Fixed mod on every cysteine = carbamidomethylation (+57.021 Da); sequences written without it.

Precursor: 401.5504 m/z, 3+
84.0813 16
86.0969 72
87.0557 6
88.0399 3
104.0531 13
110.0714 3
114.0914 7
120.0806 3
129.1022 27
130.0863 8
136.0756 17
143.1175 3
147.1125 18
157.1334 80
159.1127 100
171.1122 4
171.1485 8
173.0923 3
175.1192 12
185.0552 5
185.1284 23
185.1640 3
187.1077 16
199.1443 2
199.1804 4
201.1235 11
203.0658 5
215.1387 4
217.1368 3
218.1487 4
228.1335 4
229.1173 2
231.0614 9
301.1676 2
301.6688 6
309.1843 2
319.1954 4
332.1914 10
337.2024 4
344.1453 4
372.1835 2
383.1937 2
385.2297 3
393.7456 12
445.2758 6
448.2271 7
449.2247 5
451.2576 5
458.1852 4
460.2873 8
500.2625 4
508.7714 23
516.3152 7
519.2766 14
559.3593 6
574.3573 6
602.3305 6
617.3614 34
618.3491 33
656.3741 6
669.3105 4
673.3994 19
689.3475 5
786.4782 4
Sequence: SVDDINVKGQK - 0.99
Mods: none
Formula: C50H87N15O19
Calculated monoisotopic mass: 1201.6303 Da
Mass error: -0.7 ppm
Explained intensity: 54%
Backbone bonds with an ion: 8 of 10
Neutral mass: 1201.629 Da
Residues whose order the peaks leave open: S1-V2, G9-Q10
What each peak is:
K-NH3 immonium: 84.0813
L/I immonium: 86.0969
N immonium: 87.0557
D immonium: 88.0399
y1-H2O: 129.1022
y1-NH3: 130.0863
y1: 147.1125
a2: 159.1127
b2: 187.1077
internal DI-CO: 201.1235
internal DD-CO: 203.0658
internal IN: 228.1335
internal DI: 229.1173
internal DD: 231.0614
y3: 332.1914
y6 2+: 337.2024
internal DDI: 344.1453
y7-NH3 2+: 385.2297
y7 2+: 393.7456
y8 2+: 451.2576
internal DDIN: 458.1852
y4: 460.2873
y9-NH3 2+: 500.2625
y9 2+: 508.7714
y5: 559.3593
y6-NH3: 656.3741
y6: 673.3994
y7: 786.4782

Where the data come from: Proteolysis: trypsin.